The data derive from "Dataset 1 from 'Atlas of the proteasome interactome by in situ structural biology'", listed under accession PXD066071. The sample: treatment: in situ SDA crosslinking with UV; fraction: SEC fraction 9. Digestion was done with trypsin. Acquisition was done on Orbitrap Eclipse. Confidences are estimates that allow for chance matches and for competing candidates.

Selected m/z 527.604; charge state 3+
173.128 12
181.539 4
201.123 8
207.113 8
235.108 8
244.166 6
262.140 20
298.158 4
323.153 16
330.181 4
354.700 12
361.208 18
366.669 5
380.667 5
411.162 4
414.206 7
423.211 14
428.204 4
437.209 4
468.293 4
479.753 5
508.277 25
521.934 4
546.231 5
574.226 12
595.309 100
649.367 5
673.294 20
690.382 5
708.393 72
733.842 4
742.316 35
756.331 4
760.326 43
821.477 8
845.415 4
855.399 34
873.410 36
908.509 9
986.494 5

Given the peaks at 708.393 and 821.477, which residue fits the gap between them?
It works out to 113.084, which fits leucine or isoleucine (L/I) (residue mass 113.084).

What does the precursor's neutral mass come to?
Take the m/z, subtract 1.00728, multiply what remains by 3, and you get 1579.790 Da.

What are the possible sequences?
GSEHYVSILSFVDK, very strong, 99%

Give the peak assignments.
173.128  internal SI-28
201.123  internal SI
207.113  internal SF-28
235.108  internal SF
262.140  y2
298.158  y5(2+)
354.700  y6(2+)
361.208  y3
380.667  b7(2+)
411.162  b4
428.204  b8-18(2+)
437.209  b8(2+)
508.277  y4
546.231  a5
574.226  b5
595.309  y5
673.294  b6
690.382  y6-18
708.393  y6
742.316  b7-18
760.326  b7
821.477  y7
845.415  a8
855.399  b8-18
873.410  b8
908.509  y8
986.494  b9

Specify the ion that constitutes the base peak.
m/z: 595.309 | Ion: y5 | Description: the last 5 residues (SFVDK), charge 1+

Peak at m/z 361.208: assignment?
m/z 361.208, ion y3, the last 3 residues (VDK), charge 1+.

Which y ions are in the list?
y2, y3, y4, y5, y6, y7 and y8.